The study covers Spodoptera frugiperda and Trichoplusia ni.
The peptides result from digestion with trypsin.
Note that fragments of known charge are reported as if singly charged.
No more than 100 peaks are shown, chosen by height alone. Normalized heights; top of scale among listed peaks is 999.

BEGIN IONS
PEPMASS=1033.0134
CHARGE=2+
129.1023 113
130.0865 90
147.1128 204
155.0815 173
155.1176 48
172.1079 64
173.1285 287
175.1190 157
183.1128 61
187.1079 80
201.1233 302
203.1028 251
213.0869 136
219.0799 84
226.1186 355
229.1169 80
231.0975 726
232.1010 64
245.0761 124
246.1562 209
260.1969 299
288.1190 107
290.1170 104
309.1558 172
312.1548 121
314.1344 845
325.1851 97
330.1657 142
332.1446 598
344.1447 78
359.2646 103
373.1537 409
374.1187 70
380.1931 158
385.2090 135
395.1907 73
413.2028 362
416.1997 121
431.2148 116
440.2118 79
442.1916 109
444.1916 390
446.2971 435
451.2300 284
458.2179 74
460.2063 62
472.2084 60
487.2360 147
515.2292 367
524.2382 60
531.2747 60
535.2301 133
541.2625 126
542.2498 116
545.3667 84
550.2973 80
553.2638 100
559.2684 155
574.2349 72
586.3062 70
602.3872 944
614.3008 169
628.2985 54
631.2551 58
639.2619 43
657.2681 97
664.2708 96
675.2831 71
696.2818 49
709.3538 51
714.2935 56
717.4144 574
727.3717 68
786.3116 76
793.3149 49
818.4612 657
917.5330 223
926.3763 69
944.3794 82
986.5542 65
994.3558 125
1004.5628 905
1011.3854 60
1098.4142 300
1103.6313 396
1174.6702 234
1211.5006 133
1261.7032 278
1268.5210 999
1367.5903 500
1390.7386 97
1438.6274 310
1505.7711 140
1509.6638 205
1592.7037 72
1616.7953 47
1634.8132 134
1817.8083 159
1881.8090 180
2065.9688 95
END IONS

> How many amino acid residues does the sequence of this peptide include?
Residue count: 20.

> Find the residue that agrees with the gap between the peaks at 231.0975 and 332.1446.
A difference of 101.0471 is observed; it matches threonine (T), residue mass 101.0477.

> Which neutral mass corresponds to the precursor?
Using (m/z − 1.00728) × 2, the mass is 2064.012 Da.

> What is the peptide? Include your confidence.
TETVEDESAVSVTN[+0.9840]GVSVIK
Estimated probability: 99%

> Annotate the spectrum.
147.1128 is y1, 260.1969 is y2, 359.2646 is y3, 446.2971 is y4, 545.3667 is y5, 602.3872 is y6, 717.4144 is y7, 818.4612 is y8, 917.5330 is y9, 1004.5628 is y10, 1103.6313 is y11, 1174.6702 is y12, 1261.7032 is y13, 1390.7386 is y14, 1505.7711 is y15, 1634.8132 is y16, 231.0975 is b2, 332.1446 is b3, 431.2148 is b4, 675.2831 is b6, 129.1023 is y1-H2O, 130.0865 is y1-NH3, 986.5542 is y10-H2O, 1616.7953 is y16-H2O, 213.0869 is b2-H2O, 314.1344 is b3-H2O, 413.2028 is b4-H2O, 542.2498 is b5-H2O, 657.2681 is b6-H2O, 786.3116 is b7-H2O, 944.3794 is b9-H2O, 203.1028 is a2, 173.1285 is internal TV-CO, 183.1128 is internal TV-H2O, 187.1079 is internal VS, 201.1233 is internal TV, 229.1169 is internal VE, 245.0761 is internal ED, 288.1190 is internal ESA, 312.1548 is internal ETV-H2O, 330.1657 is internal ETV, 344.1447 is internal VED, 374.1187 is internal EDE, 232.1010 is b2 M+1

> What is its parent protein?
SFRICE_015976 (SFRICE_015976, A0A2H1VS33, Spodoptera frugiperda), residues 921 to 940; the same sequence is also encoded elsewhere (other genes: 1).

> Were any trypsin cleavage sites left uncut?
No, none.

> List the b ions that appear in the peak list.
b2, b3, b4 and b6.